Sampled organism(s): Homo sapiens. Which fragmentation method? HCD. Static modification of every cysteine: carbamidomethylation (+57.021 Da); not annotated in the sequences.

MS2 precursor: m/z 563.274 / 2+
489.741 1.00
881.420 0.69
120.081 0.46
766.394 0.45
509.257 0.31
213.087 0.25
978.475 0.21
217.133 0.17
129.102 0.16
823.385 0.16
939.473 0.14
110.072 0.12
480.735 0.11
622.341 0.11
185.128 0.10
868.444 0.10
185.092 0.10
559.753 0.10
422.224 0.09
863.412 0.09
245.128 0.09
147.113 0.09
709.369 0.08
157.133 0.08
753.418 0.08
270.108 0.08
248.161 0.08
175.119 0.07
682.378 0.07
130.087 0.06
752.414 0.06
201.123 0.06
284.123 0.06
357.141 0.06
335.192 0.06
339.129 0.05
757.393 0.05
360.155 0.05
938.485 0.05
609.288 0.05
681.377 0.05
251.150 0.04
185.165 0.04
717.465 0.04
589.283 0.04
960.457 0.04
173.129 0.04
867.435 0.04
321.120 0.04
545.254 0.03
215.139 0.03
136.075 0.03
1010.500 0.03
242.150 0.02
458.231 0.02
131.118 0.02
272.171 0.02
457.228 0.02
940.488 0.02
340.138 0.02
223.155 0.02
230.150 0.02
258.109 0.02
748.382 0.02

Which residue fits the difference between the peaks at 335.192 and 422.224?
Gap of 87.032 observed, consistent with residue mass 87.032 for serine (S).

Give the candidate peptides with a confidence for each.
{"FPDGSISSSTK": "99%"}

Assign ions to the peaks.
  489.74 y10^2+
  881.42 y9
  120.08 imm(F)
  766.39 y8
  509.26 y5
  213.09 int PD
  978.48 y10
  217.13 a2
  129.10 y1-H2O
  480.74 y10-H2O^2+
  622.34 y6
  185.09 int PD-CO
  422.22 y4
  863.41 y9-H2O
  245.13 b2
  147.11 y1
  709.37 y7
  270.11 int PDG
  248.16 y2
  130.09 y1-NH3
  201.12 int SI
  357.14 int PDGS
  335.19 y3
  360.16 b3
  960.46 y10-H2O
  173.13 int SI-CO
  230.15 y2-H2O
  748.38 y8-H2O

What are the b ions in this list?
b2 and b3.